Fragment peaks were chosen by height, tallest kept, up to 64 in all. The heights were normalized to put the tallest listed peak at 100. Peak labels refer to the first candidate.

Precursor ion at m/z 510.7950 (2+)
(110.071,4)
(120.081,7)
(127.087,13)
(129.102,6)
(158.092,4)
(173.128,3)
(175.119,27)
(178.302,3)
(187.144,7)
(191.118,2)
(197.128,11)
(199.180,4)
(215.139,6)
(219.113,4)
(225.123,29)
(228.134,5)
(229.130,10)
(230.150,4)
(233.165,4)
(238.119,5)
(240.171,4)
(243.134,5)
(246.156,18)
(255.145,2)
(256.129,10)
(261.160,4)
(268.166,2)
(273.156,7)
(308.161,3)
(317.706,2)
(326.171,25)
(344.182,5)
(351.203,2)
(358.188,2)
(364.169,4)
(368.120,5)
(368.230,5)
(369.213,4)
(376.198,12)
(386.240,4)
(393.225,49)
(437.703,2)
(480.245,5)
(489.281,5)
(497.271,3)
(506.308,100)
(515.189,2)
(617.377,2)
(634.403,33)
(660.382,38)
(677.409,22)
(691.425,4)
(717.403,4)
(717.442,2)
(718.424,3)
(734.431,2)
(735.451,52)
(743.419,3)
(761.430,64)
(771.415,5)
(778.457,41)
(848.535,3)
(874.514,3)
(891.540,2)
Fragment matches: 175.119 [y1], 691.425 [y5], 778.457 [y6], 891.540 [y7], 243.134 [b2], 158.092 [y1-NH3], 761.430 [y6-NH3], 874.514 [y7-NH3], 225.123 [b2-H2O], 215.139 [a2], 120.081 [imm. F]
First choice: ELSIKFQR, almost certain, 98%
Mods: none
Molecular formula: C46H77N13O13
Theoretical neutral mass: 1019.5764 Da
Precursor mass error: -0.9 ppm
Explained intensity: 26%
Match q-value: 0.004
Protein match: Peptidase M3A/M3B catalytic domain-containing protein (O3P69_000679, A0AAW0UUQ1)
Residues: 205-212
Precursor neutral mass: 1019.575 Da
Cleavage: one end was not made by the enzyme
Residues whose order the peaks leave open: I4-Q7

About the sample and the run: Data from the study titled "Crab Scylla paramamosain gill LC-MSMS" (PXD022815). The sample is from Scylla paramamosain. The digestion used trypsin. MS instrument: Orbitrap Fusion Lumos | fragmentation: HCD.